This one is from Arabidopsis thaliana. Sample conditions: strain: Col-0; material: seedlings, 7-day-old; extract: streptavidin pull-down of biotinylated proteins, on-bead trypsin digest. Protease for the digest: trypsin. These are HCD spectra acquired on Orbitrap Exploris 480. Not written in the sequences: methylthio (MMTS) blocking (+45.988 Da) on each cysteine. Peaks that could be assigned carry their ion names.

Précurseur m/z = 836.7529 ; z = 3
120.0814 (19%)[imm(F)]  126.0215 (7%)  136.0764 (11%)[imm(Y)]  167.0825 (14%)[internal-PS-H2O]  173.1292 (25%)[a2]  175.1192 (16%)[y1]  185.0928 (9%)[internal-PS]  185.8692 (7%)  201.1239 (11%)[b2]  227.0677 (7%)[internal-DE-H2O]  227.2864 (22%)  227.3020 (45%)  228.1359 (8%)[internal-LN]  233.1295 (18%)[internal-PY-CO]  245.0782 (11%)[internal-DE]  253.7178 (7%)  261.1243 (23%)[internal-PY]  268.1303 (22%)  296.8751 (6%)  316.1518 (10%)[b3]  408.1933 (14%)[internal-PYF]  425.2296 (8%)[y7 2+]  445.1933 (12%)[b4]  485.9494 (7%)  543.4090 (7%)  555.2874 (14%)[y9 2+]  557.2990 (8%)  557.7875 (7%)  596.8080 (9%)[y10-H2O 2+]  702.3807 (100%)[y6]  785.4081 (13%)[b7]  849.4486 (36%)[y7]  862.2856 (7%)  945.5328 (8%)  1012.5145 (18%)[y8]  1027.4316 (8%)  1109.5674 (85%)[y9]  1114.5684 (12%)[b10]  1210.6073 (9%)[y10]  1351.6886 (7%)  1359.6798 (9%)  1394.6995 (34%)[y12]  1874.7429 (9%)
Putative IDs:
* SLDELNITEVPSTPYFPSITER: confident, 99%
Mods: none | Mass error: -2.5 ppm | Neutral mass: 2507.237 Da | Residues the ladder does not order: S1-L2, L5-I7, T8-V10, P11-S12, P17-E21